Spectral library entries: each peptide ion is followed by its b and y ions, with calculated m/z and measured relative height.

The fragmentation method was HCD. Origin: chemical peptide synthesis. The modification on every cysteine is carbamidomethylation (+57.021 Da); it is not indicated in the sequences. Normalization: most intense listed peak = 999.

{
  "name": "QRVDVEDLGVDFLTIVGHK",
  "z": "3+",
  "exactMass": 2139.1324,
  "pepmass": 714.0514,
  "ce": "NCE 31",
  "ions": [[147.113, 278, "y1"], [284.172, 140, "y2"], [341.193, 291, "y3"], [421.704, 218, "b7(2+)"], [440.262, 370, "y4"], [457.777, 113, "y8(2+)"], [478.246, 100, "b8(2+)"], [499.262, 153, "b4"], [506.757, 132, "b9(2+)"], [553.346, 209, "y5"], [556.291, 77, "b10(2+)"], [564.824, 72, "y10(2+)"], [598.331, 154, "b5"], [613.804, 216, "b11(2+)"], [654.393, 742, "y6"], [727.373, 145, "b6"], [767.477, 366, "y7"], [842.400, 999, "b7"], [914.546, 315, "y8"], [955.484, 254, "b8"], [1006.544, 64, "y18(2+)"], [1012.506, 855, "b9"], [1029.573, 732, "y9"], [1111.574, 180, "b10"], [1128.641, 84, "y10"], [1185.663, 273, "y11"], [1226.601, 260, "b11"]]
}

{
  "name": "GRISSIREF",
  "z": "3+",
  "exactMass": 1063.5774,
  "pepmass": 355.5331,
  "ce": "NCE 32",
  "ions": [[166.086, 309, "y1"], [214.130, 735, "b2"], [327.214, 126, "b3"], [385.735, 112, "b7(2+)"], [451.230, 999, "y3"], [501.278, 140, "b5"], [504.285, 102, "y8(2+)"], [564.314, 350, "y4"], [651.346, 250, "y5"]]
}

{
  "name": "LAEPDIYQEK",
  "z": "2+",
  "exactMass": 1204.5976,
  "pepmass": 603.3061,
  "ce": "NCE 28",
  "ions": [[147.113, 22, "y1"], [185.128, 584, "b2"], [276.155, 42, "y2"], [314.171, 177, "b3"], [404.214, 71, "y3"], [446.724, 383, "y7(2+)"], [511.245, 25, "y8(2+)"], [526.251, 3, "b5"], [567.277, 276, "y4"], [639.335, 5, "b6"], [680.361, 102, "y5"], [795.388, 94, "y6"], [892.441, 999, "y7"], [1021.484, 194, "y8"], [1092.521, 126, "y9"]]
}

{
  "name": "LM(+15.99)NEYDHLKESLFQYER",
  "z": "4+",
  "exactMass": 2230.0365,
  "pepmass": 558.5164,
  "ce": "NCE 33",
  "ions": [[175.119, 285, "y1"], [234.116, 24, "y3(2+)"], [261.127, 163, "b2"], [298.145, 17, "y4(2+)"], [304.162, 155, "y2"], [371.680, 67, "y5(2+)"], [375.170, 32, "b3"], [460.184, 22, "b7(2+)"], [467.225, 999, "y3"], [483.921, 12, "y11(3+)"], [497.238, 11, "b12(3+)"], [504.212, 46, "b4"], [516.726, 8, "b8(2+)"], [522.263, 14, "y12(3+)"], [536.259, 22, "y8(2+)"], [546.261, 11, "b13(3+)"], [580.774, 24, "b9(2+)"], [588.947, 10, "b14(3+)"], [595.283, 848, "y4"], [600.306, 38, "y9(2+)"], [643.301, 35, "b15(3+)"], [645.295, 50, "b10(2+)"], [657.646, 18, "y15(3+)"], [688.811, 74, "b11(2+)"], [706.658, 21, "y16(3+)"], [725.378, 64, "y11(2+)"], [742.352, 458, "y5"], [745.353, 59, "b12(2+)"], [782.303, 14, "b6"], [782.891, 32, "y12(2+)"], [855.436, 59, "y6"], [864.423, 72, "y13(2+)"], [919.361, 33, "b7"], [928.944, 33, "y14(2+)"], [942.468, 67, "y7"], [985.966, 18, "y15(2+)"], [1032.446, 30, "b8"], [1071.510, 77, "y8"], [1199.605, 44, "y9"], [1376.615, 20, "b11"]]
}

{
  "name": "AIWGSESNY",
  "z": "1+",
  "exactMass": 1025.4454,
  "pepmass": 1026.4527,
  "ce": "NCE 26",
  "ions": [[182.081, 7, "y1"], [185.128, 31, "b2"], [296.124, 81, "y2"], [371.208, 95, "b3"], [383.156, 85, "y3"], [428.229, 267, "b4"], [512.199, 64, "y4"], [515.261, 171, "b5"], [599.231, 97, "y5"], [644.304, 234, "b6"], [656.252, 217, "y6"], [731.336, 214, "b7"], [842.332, 999, "y7"], [845.379, 159, "b8"], [955.416, 24, "y8"]]
}

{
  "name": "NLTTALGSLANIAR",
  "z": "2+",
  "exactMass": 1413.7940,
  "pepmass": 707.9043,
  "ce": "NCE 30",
  "ions": [[175.119, 58, "y1"], [228.134, 300, "b2"], [246.156, 55, "y2"], [329.182, 125, "b3"], [359.240, 23, "y3"], [473.283, 105, "y4"], [501.267, 80, "b5"], [544.320, 155, "y5"], [614.351, 69, "b6"], [657.404, 96, "y6"], [744.436, 176, "y7"], [801.458, 999, "y8"], [914.542, 493, "y9"], [985.579, 261, "y10"], [1086.627, 347, "y11"], [1187.674, 301, "y12"]]
}

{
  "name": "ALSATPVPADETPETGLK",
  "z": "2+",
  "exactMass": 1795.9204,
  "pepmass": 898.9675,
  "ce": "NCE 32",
  "ions": [[147.113, 35, "y1"], [185.128, 210, "b2"], [260.197, 15, "y2"], [272.160, 182, "b3"], [317.218, 48, "y3"], [343.198, 78, "b4"], [418.266, 119, "y4"], [444.245, 198, "b5"], [541.298, 45, "b6"], [547.309, 8, "y5"], [579.288, 456, "y11(2+)"], [628.822, 31, "y12(2+)"], [640.366, 42, "b7"], [644.361, 609, "y6"], [677.348, 23, "y13(2+)"], [727.872, 34, "y14(2+)"], [745.409, 145, "y7"], [874.452, 114, "y8"], [989.479, 97, "y9"], [1060.516, 74, "y10"], [1157.568, 999, "y11"], [1256.637, 56, "y12"], [1353.690, 676, "y13"], [1454.737, 64, "y14"], [1525.774, 15, "y15"], [1612.807, 14, "y16"]]
}

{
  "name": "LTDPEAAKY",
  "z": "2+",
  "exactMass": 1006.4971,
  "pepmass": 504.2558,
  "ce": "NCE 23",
  "ions": [[182.081, 82, "y1"], [215.139, 464, "b2"], [310.176, 88, "y2"], [330.166, 210, "b3"], [339.676, 100, "y6(2+)"], [381.213, 39, "y3"], [397.190, 196, "y7(2+)"], [413.719, 27, "b8(2+)"], [427.219, 8, "b4"], [447.714, 21, "y8(2+)"], [452.250, 44, "y4"], [556.261, 10, "b5"], [581.293, 35, "y5"], [627.298, 32, "b6"], [678.346, 810, "y6"], [698.336, 105, "b7"], [793.373, 999, "y7"], [826.430, 50, "b8"], [894.420, 384, "y8"]]
}

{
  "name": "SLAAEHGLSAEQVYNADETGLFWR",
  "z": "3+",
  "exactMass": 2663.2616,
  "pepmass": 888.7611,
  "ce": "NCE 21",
  "ions": [[175.119, 187, "y1"], [201.123, 95, "b2"], [272.160, 37, "b3"], [361.198, 435, "y2"], [469.241, 22, "b10(2+)"], [472.240, 24, "b5"], [508.267, 585, "y3"], [533.762, 115, "b11(2+)"], [547.767, 39, "y9(2+)"], [597.791, 999, "b12(2+)"], [604.788, 102, "y10(2+)"], [609.299, 29, "b6"], [621.351, 135, "y4"], [647.325, 880, "b13(2+)"], [678.372, 440, "y5"], [686.320, 377, "y11(2+)"], [728.857, 267, "b14(2+)"], [735.854, 36, "y12(2+)"], [779.405, 639, "b8"], [779.420, 639, "y6"], [785.878, 220, "b15(2+)"], [799.884, 46, "y13(2+)"], [821.397, 817, "b16(2+)"], [864.405, 47, "y14(2+)"], [866.437, 117, "b9"], [878.910, 130, "b17(2+)"], [908.462, 306, "y7"], [937.474, 115, "b10"], [943.432, 150, "b18(2+)"], [943.439, 150, "y16(2+)"], [993.956, 147, "b19(2+)"], [1022.466, 126, "b20(2+)"], [1023.489, 841, "y8"], [1066.516, 243, "b11"], [1079.008, 143, "b21(2+)"], [1094.526, 550, "y9"], [1152.543, 106, "b22(2+)"], [1194.575, 423, "b12"], [1208.569, 783, "y10"], [1232.580, 52, "y22(2+)"], [1245.582, 65, "b23(2+)"], [1293.643, 543, "b13"], [1371.633, 600, "y11"], [1456.707, 125, "b14"], [1470.701, 76, "y12"], [1570.750, 30, "b15"]]
}

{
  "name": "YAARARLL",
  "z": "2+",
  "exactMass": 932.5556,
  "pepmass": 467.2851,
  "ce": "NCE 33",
  "ions": [[132.102, 258, "y1"], [235.108, 703, "b2"], [245.186, 187, "y2"], [306.145, 84, "b3"], [314.716, 26, "y5(2+)"], [345.196, 999, "b6(2+)"], [350.235, 159, "y6(2+)"], [385.753, 135, "y7(2+)"], [401.287, 55, "y3"], [401.738, 177, "b7(2+)"], [462.246, 124, "b4"], [472.324, 553, "y4"], [533.283, 46, "b5"], [699.462, 55, "y6"], [770.500, 49, "y7"]]
}

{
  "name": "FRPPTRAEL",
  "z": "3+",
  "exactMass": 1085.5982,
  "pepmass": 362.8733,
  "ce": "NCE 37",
  "ions": [[132.102, 390, "y1"], [152.592, 27, "b2(2+)"], [295.169, 31, "y5(2+)"], [304.177, 999, "b2"], [378.219, 443, "b6(2+)"], [401.230, 268, "b3"], [413.738, 115, "b7(2+)"], [470.272, 113, "y8(2+)"], [478.259, 95, "b8(2+)"], [488.283, 178, "y4"], [589.330, 225, "y5"], [599.330, 104, "b5"], [686.383, 227, "y6"], [783.436, 52, "y7"]]
}

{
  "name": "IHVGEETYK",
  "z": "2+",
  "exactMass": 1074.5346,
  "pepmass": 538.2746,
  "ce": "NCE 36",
  "ions": [[147.113, 271, "y1"], [251.150, 999, "b2"], [310.176, 268, "y2"], [350.219, 221, "b3"], [407.240, 10, "b4"], [411.224, 212, "y3"], [481.733, 618, "y8(2+)"], [536.283, 21, "b5"], [540.266, 114, "y4"], [665.325, 46, "b6"], [669.309, 37, "y5"], [726.330, 607, "y6"], [766.373, 31, "b7"], [825.399, 749, "y7"], [929.436, 6, "b8"], [962.458, 58, "y8"]]
}

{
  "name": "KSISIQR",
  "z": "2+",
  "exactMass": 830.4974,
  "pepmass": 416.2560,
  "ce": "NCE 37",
  "ions": [[175.119, 596, "y1"], [216.134, 53, "b2"], [303.178, 60, "y2"], [416.250, 129, "b4"], [416.262, 129, "y3"], [503.294, 355, "y4"], [616.378, 338, "y5"], [703.410, 999, "y6"]]
}